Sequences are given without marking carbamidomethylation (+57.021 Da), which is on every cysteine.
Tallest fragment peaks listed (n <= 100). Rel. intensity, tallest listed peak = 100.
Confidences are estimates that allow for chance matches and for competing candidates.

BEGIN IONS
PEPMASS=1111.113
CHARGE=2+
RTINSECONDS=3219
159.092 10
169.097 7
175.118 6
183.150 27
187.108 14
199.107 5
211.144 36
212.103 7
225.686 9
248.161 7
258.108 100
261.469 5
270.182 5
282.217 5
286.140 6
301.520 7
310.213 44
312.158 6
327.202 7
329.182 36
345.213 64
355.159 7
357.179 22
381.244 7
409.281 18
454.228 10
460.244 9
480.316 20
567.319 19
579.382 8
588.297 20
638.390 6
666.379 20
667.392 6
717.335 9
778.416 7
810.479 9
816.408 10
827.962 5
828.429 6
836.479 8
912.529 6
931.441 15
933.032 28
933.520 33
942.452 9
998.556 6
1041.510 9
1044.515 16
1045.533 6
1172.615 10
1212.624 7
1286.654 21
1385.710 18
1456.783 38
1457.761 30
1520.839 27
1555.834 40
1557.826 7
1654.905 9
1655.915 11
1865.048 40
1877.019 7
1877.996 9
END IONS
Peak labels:
183.150	internal PI-28
199.107	internal PT
211.144	internal PI
248.161	y2
258.108	b3
270.182	internal VVA
286.140	internal ADV
310.213	internal VPI
312.158	internal DVP
327.202	y3-18
329.182	a4
345.213	y3
357.179	b4
409.281	internal VPIV
454.228	b5
460.244	y4
480.316	internal PIVVA
567.319	b6
588.297	y6
638.390	a7
666.379	b7
717.335	y7
778.416	y15^2
816.408	y8
827.962	y16^2
836.479	b9
931.441	y9
933.032	y18^2
1044.515	y10
1172.615	y11
1286.654	y12
1385.710	y13
1456.783	y14
1555.834	y15
1654.905	y16
1655.915	y16 iso1
1865.048	y18
1877.019	b19
Candidate: AADVPIVVAVNKIDVEGADPTK
P(correct): 99%
Elemental formula: C98H165N25O33; Calculated mass: 2220.2002 Da; Bonds covered: 17 of 21; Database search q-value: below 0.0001

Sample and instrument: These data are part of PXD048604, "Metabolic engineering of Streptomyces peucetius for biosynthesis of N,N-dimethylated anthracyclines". The sample is from Streptomyces peucetius subsp. caesius. Protease for the digest: trypsin. Instrument used: Q Exactive HF. Fragmentation used: HCD.